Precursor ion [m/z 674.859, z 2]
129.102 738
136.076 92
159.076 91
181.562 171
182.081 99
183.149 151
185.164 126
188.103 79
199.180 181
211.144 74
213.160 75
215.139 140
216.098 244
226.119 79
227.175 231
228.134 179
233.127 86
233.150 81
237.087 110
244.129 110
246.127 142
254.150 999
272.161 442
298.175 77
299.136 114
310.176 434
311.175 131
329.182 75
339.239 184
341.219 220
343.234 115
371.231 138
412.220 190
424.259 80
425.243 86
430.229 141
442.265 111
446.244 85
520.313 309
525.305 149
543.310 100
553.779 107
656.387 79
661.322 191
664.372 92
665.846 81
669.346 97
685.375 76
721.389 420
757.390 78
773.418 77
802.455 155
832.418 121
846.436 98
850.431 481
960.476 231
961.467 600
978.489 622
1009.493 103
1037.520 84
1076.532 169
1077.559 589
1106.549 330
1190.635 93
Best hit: GTLVQEGGSPIKY
Chance of being right: 0.99
Chemical formula: C60H97N15O20
Bond coverage: 9 of 12
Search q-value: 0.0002
Protein's organism: Homo sapiens
Observed mass: 1347.703 Da
Stretches of unproven order: G1-T2, G8-S9, P10-I11
Explained peaks: imm. Y = 136.076, b2 = 159.076, y1 = 182.081, internal PI-CO = 183.149, internal LV-CO = 185.164, internal PI = 211.144, internal LV = 213.160, internal TL = 215.139, internal VQ = 228.134, b3-H2O = 254.150, b3 = 272.161, internal SPI = 298.175, internal GGSP = 299.136, y2 = 310.176, internal PIK = 339.239, internal LVQ = 341.219, a4 = 343.234, b4 = 371.231, internal TLVQ = 442.265, y4 = 520.313, y6 = 664.372, y7 = 721.389, y8-H2O = 832.418, y8 = 850.431, y9-H2O = 960.476, y9-NH3 = 961.467, y9 = 978.489, y10 = 1077.559, y11 = 1190.635

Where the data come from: The sample was sourced from Homo sapiens. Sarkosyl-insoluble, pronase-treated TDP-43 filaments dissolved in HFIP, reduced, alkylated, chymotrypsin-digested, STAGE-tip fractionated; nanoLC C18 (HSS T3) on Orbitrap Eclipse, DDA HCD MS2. The enzyme used for digestion was chymotrypsin. Recorded with HCD fragmentation (instrument: Orbitrap Eclipse).